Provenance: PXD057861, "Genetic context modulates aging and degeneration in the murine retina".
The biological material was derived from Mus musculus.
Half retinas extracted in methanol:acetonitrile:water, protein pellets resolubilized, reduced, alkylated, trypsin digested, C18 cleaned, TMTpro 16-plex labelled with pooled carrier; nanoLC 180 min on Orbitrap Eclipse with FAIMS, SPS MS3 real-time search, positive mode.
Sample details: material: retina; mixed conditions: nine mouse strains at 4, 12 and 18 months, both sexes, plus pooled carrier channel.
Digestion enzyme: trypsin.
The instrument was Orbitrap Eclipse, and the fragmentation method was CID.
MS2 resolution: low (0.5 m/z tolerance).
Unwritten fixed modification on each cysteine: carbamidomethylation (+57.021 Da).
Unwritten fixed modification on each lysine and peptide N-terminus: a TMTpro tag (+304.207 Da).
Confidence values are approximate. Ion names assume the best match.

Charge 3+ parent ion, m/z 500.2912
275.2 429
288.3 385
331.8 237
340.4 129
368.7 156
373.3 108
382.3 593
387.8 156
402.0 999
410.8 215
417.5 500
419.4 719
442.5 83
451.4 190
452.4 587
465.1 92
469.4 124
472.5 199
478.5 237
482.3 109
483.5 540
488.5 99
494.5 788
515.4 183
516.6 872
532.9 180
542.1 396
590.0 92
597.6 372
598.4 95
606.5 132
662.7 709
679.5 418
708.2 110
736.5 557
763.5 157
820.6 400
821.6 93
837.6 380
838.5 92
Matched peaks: y2 +LR at 288.3, y3 +E at 417.5, y4 +V at 516.6, y5 +Y at 679.5, y5++ at 340.4, y6 +G at 736.5, y6++ at 368.7, y7 +T at 837.6, y7++ at 419.4, b1 +F at 452.4, b4 +PLT at 763.5, b5 +G at 820.6, b7++ +YV at 542.1, b8++ +E at 606.5, y9-H2O++ at 515.4, b5-H2O++ at 402.0, b6-H2O++ at 483.5, b7-H2O++ at 532.9, b8-H2O++ at 597.6, parent-H2O+++ at 494.5, b5 isotope at 821.6, y7 isotope at 838.5
Possible peptides:
- FPLTGYVELR 99%
PTMs: only the fixed ones
Calculated monoisotopic mass: 1497.8516 Da
Mass error: +0.1 ppm
Intensity explained: 70%